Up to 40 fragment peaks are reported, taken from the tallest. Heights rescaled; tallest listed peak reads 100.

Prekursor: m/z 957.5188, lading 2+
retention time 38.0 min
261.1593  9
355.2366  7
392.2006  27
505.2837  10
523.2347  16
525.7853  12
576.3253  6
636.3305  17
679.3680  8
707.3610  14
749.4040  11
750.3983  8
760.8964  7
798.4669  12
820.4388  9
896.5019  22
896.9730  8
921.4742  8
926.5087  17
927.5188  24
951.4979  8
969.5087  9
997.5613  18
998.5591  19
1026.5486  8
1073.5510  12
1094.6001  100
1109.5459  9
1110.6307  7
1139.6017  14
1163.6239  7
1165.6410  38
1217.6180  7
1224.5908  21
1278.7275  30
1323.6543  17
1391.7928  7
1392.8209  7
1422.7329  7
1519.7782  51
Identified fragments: b3 at 392.20; internal FMIL at 505.28; b4 at 523.23; b5 at 636.33; b6 at 749.40; internal PK(bio)VAQ at 750.40; b7 at 820.44; y6 at 896.50; y7 at 997.56; y7 isotope at 998.56; y8 at 1094.60; y9 at 1165.64; y10 at 1278.73; y11 at 1391.79
Peptide call: LMFMILAPTPK(bio)VAQK (fairly high, 85%)
Modified residues: biotinylation on K11 | Molecular formula: C89H148N20O20S3 | Theoretical neutral mass: 1913.0341 Da | Mass error: -5.8 ppm | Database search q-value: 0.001 | Protein: Translation initiation factor IF-3 (infC, P48516)

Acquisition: The sample analysed here came from Myxococcus xanthus. Sample conditions: material: cells; treatment: biotin 100 µM and cephalexin 35 µg/ml; time: 4 h; medium: 1% CTT liquid medium; extract: streptavidin enrichment of biotinylated proteins, on-bead tryptic digest. enzyme=trypsin. Instrument and fragmentation method: Orbitrap Exploris 480, HCD.